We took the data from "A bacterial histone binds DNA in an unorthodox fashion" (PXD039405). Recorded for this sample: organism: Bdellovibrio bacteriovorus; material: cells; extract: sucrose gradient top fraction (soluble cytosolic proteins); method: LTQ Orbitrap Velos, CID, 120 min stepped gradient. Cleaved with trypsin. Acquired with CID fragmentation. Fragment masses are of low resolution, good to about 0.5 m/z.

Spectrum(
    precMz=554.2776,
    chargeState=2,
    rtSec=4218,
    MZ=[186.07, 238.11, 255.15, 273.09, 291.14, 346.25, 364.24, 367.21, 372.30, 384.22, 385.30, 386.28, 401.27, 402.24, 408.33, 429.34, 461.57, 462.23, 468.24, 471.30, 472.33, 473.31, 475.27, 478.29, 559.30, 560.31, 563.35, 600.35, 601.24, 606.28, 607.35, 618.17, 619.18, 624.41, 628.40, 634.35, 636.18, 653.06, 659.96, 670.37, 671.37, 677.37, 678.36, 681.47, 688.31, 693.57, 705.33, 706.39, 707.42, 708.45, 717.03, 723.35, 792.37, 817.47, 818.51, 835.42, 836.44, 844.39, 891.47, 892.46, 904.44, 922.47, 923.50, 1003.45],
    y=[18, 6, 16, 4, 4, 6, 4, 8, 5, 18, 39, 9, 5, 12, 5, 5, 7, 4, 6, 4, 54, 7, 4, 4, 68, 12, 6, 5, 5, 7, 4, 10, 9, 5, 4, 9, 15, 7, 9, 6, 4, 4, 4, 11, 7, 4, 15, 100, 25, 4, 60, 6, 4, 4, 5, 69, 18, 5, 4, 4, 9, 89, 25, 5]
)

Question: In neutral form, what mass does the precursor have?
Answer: 1106.541 Da [(m/z − 1.00728) × 2].

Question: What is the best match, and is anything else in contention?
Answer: NASEFSSPLR
Confidence in the match: 99%
Close rivals: none

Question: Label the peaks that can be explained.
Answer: b2 (186.07); b3-H2O (255.15); b3 (273.09); y3-H2O (367.21); b4-H2O (384.22); y3 (385.30); y3 13C (386.28); b4 (402.24); y4 (472.33); y4 13C (473.31); y5 (559.30); y5 13C (560.31); b6-H2O (618.17); b6 (636.18); y6-H2O (688.31); b7-H2O (705.33); y6 (706.39); y6 13C (707.42); b7 (723.35); a8 (792.37); y7-H2O (817.47); y7 (835.42); y7 13C (836.44); y8-H2O (904.44); y8 (922.47); y8 13C (923.50)

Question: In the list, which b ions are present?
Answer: b2, b3, b4, b6 and b7.